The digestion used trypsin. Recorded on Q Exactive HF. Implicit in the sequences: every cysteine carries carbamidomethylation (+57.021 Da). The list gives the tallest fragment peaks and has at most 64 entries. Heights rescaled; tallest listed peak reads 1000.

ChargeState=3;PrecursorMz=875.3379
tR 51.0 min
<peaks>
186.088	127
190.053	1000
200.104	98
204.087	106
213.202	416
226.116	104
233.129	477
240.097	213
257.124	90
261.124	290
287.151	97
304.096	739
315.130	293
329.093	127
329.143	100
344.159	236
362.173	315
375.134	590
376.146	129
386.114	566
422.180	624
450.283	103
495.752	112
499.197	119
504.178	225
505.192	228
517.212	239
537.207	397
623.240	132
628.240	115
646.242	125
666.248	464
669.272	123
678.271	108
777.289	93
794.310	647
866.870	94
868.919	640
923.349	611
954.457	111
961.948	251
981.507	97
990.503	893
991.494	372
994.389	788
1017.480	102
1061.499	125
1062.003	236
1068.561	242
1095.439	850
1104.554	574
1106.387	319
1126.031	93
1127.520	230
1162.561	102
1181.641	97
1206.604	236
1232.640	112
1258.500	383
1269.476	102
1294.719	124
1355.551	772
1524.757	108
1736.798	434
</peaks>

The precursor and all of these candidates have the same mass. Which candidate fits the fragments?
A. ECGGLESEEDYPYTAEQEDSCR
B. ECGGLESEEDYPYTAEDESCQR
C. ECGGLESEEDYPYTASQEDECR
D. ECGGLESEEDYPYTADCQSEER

A

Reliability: 0.99
Identified fragments: 422.18 (y3) | 537.21 (y4) | 666.25 (y5) | 794.31 (y6) | 923.35 (y7) | 994.39 (y8) | 1095.44 (y9) | 1258.50 (y10) | 1355.55 (y11) | 678.27 (y11++) | 517.21 (b5) | 646.24 (b6) | 1106.39 (b10) | 777.29 (y6-NH3) | 669.27 (y11-H2O++) | 329.09 (b3-H2O) | 386.11 (b4-H2O) | 499.20 (b5-H2O) | 628.24 (b6-H2O) | 329.14 (AEQ internal) | 344.16 (PYT-H2O internal) | 362.17 (PYT internal) | 376.15 (DYP internal) | 505.19 (EDYP internal)